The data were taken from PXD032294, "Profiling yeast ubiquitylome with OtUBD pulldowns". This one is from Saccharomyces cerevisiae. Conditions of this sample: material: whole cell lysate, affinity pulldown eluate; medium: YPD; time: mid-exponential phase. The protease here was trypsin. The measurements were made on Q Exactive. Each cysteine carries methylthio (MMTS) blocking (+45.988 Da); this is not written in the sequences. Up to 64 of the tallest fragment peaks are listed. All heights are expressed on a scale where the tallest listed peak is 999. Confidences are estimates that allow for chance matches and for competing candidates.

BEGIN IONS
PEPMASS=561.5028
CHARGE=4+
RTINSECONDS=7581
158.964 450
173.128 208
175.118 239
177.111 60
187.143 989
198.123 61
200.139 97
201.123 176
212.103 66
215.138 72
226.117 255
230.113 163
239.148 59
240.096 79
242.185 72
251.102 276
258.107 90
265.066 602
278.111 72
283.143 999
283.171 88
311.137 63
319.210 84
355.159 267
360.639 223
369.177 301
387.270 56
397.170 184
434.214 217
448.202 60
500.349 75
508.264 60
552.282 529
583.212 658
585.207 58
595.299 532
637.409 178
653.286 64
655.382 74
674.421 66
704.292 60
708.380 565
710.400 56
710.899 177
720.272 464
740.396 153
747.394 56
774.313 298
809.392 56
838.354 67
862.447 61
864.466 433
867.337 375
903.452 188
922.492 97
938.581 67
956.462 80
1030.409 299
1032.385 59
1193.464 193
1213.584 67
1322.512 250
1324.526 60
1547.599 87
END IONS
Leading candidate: FYSGIKPQEYYFHCMAGR [99%]
PTMs: only the fixed ones
Elemental formula: C103H143N25O26S3
Precursor error: +1.0 ppm
Matched intensity: 36%
Backbone bonds with an ion: 11 of 17
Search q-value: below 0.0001
Measured neutral mass: 2241.982 Da
Order not fixed by the main ion series: F1-Y2, S3-I5, P7-Q8, M15-G17
Assignments:
- y1, 175.118
- y4, 434.214
- y5, 583.212
- y6, 720.272
- y6 2+, 360.639
- y7, 867.337
- y8, 1030.409
- y9, 1193.464
- y10, 1322.512
- y12, 1547.599
- y12 2+, 774.313
- y13 2+, 838.354
- b2, 311.137
- b10, 1213.584
- a2, 283.143
- internal-PQE, 355.159